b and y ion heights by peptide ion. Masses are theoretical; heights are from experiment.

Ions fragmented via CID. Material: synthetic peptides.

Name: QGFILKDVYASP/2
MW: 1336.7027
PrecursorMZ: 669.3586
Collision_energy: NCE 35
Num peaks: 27
203.103 6 y2
274.140 1 y3
333.156 4 b3
344.213 1 b6^2+
390.200 1 y7^2+
437.203 3 y4
446.240 5 b4
451.261 1 b8^2+
503.284 1 y9^2+
532.792 3 b9^2+
536.271 2 y5
559.324 14 b5
568.311 10 b10^2+
605.329 2 y11^2+
611.827 100 b11^2+
651.298 19 y6
687.419 1 b6
779.393 3 y7
802.446 1 b7
892.477 4 y8
901.514 6 b8
1005.562 3 y9
1064.578 7 b9
1135.615 23 b10
1152.630 1 y10
1209.651 1 y11
1222.647 25 b11

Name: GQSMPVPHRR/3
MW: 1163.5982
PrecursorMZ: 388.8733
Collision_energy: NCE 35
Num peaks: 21
166.114 1 y2^2+
175.119 1 y1
186.087 19 b2
234.643 1 y3^2+
273.119 3 b3
283.169 1 y4^2+
331.220 1 y2
332.704 1 y5^2+
381.230 35 y6^2+
404.160 1 b4
417.700 1 b8^2+
446.750 27 y7^2+
468.279 1 y3
490.266 100 y8^2+
501.213 3 b5
554.296 1 y9^2+
565.332 1 y4
600.281 1 b6
664.400 1 y5
761.453 1 y6
834.393 1 b8

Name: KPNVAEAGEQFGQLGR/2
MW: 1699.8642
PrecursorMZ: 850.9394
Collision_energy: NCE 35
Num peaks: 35
340.198 2 b3
345.224 8 y3
384.206 1 b8^2+
439.266 14 b4
473.283 4 y4
496.251 2 y9^2+
510.303 17 b5
530.305 27 y5
586.291 1 b11^2+
596.291 1 y11^2+
631.810 2 y12^2+
639.346 26 b6
677.373 27 y6
681.344 1 y13^2+
710.383 29 b7
735.373 2 b14^2+
738.365 3 y14^2+
767.405 6 b8
786.892 68 y15^2+
805.432 41 y7
896.447 22 b9
934.474 16 y8
991.496 96 y9
1024.506 9 b10
1062.533 100 y10
1171.574 12 b11
1191.575 63 y11
1228.596 5 b12
1262.612 90 y12
1356.654 8 b13
1361.681 35 y13
1469.738 7 b14
1475.724 38 y14
1526.760 4 b15
1572.776 13 y15

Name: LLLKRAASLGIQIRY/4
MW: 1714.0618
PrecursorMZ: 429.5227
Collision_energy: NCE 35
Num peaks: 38
169.595 1 y2^2+
182.081 3 y1
226.137 4 y3^2+
227.175 4 b2
232.502 1 b6^3+
256.181 1 b7^3+
285.192 1 b8^3+
338.182 16 y2
340.259 2 b3
348.250 1 b6^2+
375.219 1 y6^2+
379.589 3 b11^3+
383.769 1 b7^2+
416.579 1 y11^3+
431.761 1 y7^2+
451.266 100 y3
459.970 1 b13^3+
468.354 1 b4
475.277 1 y8^2+
483.827 3 b9^2+
496.972 2 y13^3+
510.795 1 y9^2+
534.667 1 y14^3+
546.314 1 y10^2+
579.325 68 y4
624.365 1 y11^2+
624.456 1 b5
632.909 16 b12^2+
688.412 1 y12^2+
689.451 1 b13^2+
692.409 1 y5
695.493 1 b6
749.430 1 y6
766.530 1 b7
767.501 1 b14^2+
801.496 1 y14^2+
853.562 1 b8
1023.667 1 b10